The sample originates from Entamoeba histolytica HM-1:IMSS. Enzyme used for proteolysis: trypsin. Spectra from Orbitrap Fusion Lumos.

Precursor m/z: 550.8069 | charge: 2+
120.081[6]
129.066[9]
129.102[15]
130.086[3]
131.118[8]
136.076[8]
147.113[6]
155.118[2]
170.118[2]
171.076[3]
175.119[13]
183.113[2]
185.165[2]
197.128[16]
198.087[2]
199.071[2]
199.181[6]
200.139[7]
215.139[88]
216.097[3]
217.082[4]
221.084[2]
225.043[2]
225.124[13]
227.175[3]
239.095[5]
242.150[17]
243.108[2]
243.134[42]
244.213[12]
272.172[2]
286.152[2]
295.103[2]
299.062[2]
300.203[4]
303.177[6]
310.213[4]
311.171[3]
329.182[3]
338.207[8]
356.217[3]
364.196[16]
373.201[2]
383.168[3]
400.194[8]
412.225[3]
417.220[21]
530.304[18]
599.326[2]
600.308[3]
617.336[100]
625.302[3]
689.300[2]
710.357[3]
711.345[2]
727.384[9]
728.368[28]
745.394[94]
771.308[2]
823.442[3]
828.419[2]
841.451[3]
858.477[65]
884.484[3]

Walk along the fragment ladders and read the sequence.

The 2+ precursor ion, m/z 550.8069, has neutral mass 1099.599 Da.

Reading from the C-terminal end, the y series starts at water plus a proton (19.018):
y1 175.119: +156.101 = R
y2 303.177: +128.058 = Q
y3 417.220: +114.043 = N
y4 530.304: +113.084 = L/I
y5 617.336: +87.032 = S
y6 745.394: +128.058 = Q
y7 858.477: +113.083 = L/I
Remainder from the last y ion to MH+: 242.13 = a gap (could be E + L/I, or K + N, in either order)

We read the b series from the N-terminus, starting from a proton (1.007):
b2 243.134: +242.127 = a gap (could be E + L/I, or K + N, in either order)
b3 356.217: +113.083 = L/I

The steps fix <gap 242.127>LQSLNQR, where a mass stands for residues that they leave open. L = Leu or Ile.

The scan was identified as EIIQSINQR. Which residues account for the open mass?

242.127: EI, 242.127 by calculation
Its calculated mass is 1099.599 Da, and the precursor gives 1099.599.

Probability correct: 99%
Assigned peaks: 175.119 y1; 303.177 y2; 417.220 y3; 530.304 y4; 617.336 y5; 745.394 y6; 373.201 y6(2+); 858.477 y7; 243.134 b2; 356.217 b3; 286.152 y2-NH3; 400.194 y3-NH3; 599.326 y5-H2O; 600.308 y5-NH3; 727.384 y6-H2O; 728.368 y6-NH3; 364.196 y6-H2O(2+); 841.451 y7-NH3; 225.124 b2-H2O; 338.207 b3-H2O; 215.139 a2; 198.087 internal QS-H2O; 199.181 internal II-CO; 216.097 internal QS; 227.175 internal II; 242.150 internal IQ; 243.108 internal NQ; 311.171 internal IQS-H2O; 329.182 internal IQS